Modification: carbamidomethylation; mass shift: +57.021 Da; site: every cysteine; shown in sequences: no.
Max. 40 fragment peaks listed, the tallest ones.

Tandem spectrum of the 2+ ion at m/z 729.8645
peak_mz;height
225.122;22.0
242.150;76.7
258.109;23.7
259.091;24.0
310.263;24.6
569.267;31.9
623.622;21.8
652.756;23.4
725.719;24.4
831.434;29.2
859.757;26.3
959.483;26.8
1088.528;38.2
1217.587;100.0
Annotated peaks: 831.434 is y7; 959.483 is y8; 1088.528 is y9; 1217.587 is y10; 242.150 is b2; 225.122 is b2-NH3; 258.109 is int(QE); 259.091 is int(EE)
Hits: {"IQEEQSNLVNER": 0.90}
PTMs: none; Theoretical neutral mass: 1457.7110 Da; Error: +2.3 ppm; Bond coverage: 4 of 11; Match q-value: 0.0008; Source protein: OTU domain-containing protein (LOC112292741, A9SIR2); Taxon: Physcomitrium patens; Precursor neutral mass: 1457.714 Da; Residues whose order the peaks leave open: I1-Q2, S6-R12

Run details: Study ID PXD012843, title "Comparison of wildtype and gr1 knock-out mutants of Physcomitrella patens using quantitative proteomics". Origin (species): Physcomitrium patens. Recorded for this sample: material: protonema; treatment: high light; time: 1 h; mixed genotypes: wild type background (plastid roGFP2 sensor line) and gr1 knockout. Digestion protease: trypsin. Fragmentation by HCD; spectra measured on Q Exactive.